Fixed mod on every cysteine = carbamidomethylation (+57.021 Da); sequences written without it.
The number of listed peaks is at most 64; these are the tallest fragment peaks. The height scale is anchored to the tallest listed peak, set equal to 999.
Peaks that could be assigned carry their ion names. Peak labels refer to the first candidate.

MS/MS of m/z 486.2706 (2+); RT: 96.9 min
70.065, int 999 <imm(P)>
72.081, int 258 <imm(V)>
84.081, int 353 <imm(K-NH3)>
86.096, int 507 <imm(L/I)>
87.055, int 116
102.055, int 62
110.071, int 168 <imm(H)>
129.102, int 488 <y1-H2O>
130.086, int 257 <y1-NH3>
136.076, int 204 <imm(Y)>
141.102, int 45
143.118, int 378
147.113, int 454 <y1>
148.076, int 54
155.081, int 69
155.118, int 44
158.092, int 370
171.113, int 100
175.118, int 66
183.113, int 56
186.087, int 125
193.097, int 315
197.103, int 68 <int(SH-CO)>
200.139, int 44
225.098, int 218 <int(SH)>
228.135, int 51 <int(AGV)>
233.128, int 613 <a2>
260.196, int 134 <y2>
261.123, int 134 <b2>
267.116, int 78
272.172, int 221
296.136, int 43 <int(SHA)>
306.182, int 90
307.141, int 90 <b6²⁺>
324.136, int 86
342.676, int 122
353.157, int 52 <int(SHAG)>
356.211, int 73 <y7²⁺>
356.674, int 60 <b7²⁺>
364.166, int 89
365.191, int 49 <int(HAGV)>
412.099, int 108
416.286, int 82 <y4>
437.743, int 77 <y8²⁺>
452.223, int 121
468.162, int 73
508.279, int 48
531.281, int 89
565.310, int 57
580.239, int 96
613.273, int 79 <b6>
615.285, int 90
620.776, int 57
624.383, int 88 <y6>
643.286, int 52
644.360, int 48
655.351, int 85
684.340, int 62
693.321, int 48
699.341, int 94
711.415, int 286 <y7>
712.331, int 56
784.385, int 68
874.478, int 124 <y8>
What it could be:
#1 PYSHAGVLK 0.99
Modified residues: none | Precursor error: +3.1 ppm | Bonds covered: 7 of 8 | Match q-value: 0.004 | Order not shown by the fragments: H4-A5

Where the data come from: Conditions of this sample: organism: Helicobacter pylori. Protease: trypsin.